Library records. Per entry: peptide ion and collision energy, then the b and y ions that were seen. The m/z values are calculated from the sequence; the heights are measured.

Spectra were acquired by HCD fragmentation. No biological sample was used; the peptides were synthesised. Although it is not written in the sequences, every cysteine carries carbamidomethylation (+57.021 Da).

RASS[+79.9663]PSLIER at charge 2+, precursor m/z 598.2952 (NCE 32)
  175.119: 310 [y1]
  228.146: 100 [b2]
  304.162: 40 [y2]
  315.178: 40 [b3]
  417.246: 70 [y3]
  482.176: 30 [b4]
  530.330: 50 [y4]
  617.362: 20 [y5]
  714.414: 999 [y6]
  779.345: 40 [b7]
  881.413: 10 [y7]
  892.429: 40 [b8]
  968.445: 20 [y8]
  1021.471: 60 [b9]

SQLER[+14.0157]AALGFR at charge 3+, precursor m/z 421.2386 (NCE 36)
  175.119: 330 [y1]
  216.098: 250 [b2]
  322.187: 40 [y2]
  379.209: 300 [y3]
  402.746: 220 [y7(2+)]
  467.267: 320 [y8(2+)]
  492.293: 240 [y4]
  523.809: 999 [y9(2+)]
  563.330: 210 [y5]
  587.838: 70 [y10(2+)]
  634.367: 340 [y6]
  770.416: 10 [b7]

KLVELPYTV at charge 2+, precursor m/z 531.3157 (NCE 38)
  118.086: 430 [y1]
  219.134: 759 [y2]
  242.186: 60 [b2]
  340.721: 20 [b6(2+)]
  341.255: 100 [b3]
  382.197: 20 [y3]
  470.297: 160 [b4]
  479.250: 60 [y4]
  583.381: 999 [b5]
  680.434: 160 [b6]
  843.497: 210 [b7]
  944.545: 40 [b8]

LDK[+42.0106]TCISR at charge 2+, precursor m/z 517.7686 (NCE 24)
  175.119: 100 [y1]
  229.118: 250 [b2]
  262.151: 370 [y2]
  375.235: 160 [y3]
  399.224: 500 [b3]
  403.713: 849 [y6(2+)]
  461.227: 410 [y7(2+)]
  500.271: 190 [b4]
  535.266: 599 [y4]
  636.313: 999 [y5]
  660.302: 60 [b5]
  773.386: 70 [b6]
  806.419: 519 [y6]
  860.418: 20 [b7]
  921.446: 519 [y7]

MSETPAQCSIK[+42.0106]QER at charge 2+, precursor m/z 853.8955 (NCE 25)
  175.119: 20 [y1]
  219.080: 30 [b2]
  304.162: 60 [y2]
  348.122: 80 [b3]
  432.220: 90 [y3]
  449.170: 300 [b4]
  602.326: 110 [y4]
  617.260: 30 [b6]
  629.814: 999 [y10(2+)]
  680.338: 250 [y11(2+)]
  745.319: 70 [b7]
  802.442: 120 [y6]
  905.349: 20 [b8]
  962.472: 220 [y7]
  1090.531: 140 [y8]
  1105.465: 20 [b10]
  1161.568: 70 [y9]
  1258.621: 819 [y10]
  1275.571: 30 [b11]
  1359.669: 70 [y11]